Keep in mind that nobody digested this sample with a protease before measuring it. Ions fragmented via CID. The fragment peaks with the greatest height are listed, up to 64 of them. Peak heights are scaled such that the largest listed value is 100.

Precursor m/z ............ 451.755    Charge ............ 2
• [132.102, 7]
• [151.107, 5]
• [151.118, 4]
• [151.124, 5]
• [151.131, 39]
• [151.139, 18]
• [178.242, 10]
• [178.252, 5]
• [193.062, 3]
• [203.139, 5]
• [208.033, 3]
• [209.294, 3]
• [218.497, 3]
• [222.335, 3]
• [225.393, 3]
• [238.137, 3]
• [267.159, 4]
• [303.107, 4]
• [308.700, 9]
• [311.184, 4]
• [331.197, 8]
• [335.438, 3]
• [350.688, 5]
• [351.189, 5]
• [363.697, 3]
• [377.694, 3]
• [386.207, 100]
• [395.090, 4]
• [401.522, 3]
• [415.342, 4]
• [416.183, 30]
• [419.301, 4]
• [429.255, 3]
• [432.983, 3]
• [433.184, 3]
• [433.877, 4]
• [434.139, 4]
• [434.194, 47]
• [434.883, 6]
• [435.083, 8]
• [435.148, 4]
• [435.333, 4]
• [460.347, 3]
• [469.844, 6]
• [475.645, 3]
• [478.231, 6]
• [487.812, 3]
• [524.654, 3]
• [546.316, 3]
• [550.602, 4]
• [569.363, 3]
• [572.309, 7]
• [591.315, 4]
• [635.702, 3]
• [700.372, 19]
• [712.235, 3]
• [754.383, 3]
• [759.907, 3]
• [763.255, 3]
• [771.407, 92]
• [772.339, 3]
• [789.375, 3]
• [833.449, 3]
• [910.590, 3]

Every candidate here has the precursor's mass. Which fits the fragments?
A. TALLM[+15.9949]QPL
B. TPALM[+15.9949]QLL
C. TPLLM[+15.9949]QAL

C, i.e. TPLLM[+15.9949]QAL. b and y ions that find a matching peak: 2 for A, 2 for B and 8 for C.

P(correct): 0.99
Fragment annotation:
771.407	b7
700.372	b6
331.197	y3
572.309	b5
132.102	y1
478.231	y4
203.139	y2
591.315	y5
754.383	b7-NH3